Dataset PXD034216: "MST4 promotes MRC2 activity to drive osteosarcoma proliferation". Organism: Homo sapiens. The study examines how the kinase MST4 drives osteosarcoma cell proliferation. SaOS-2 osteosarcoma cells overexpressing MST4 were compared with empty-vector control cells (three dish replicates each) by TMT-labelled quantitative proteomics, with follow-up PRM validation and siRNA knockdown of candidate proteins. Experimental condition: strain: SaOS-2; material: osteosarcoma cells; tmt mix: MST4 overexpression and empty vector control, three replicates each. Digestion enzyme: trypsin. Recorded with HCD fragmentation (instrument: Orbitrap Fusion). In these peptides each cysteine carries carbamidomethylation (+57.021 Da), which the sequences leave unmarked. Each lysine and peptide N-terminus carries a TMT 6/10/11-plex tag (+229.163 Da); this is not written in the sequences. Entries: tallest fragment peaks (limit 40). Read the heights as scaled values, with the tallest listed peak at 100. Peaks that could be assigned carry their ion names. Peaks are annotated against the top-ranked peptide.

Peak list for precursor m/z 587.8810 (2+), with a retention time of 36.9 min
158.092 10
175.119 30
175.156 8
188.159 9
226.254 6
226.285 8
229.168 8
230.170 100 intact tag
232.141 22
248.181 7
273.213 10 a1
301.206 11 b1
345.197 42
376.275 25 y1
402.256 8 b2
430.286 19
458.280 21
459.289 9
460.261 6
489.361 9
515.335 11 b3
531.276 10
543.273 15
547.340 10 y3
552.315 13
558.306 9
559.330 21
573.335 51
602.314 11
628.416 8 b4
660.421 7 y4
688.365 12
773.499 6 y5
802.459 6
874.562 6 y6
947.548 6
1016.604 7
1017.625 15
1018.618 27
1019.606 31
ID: ATLLGNK, near certain
Monoisotopic mass: 1173.7487 Da
Error: -1.1 ppm
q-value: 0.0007
Source protein: FYVE and coiled-coil domain-containing protein 1 (FYCO1, Q9BQS8)
Position in protein: 61-67
Species: Homo sapiens
Observed mass: 1173.747 Da
Residues the ladder does not order: G5-N6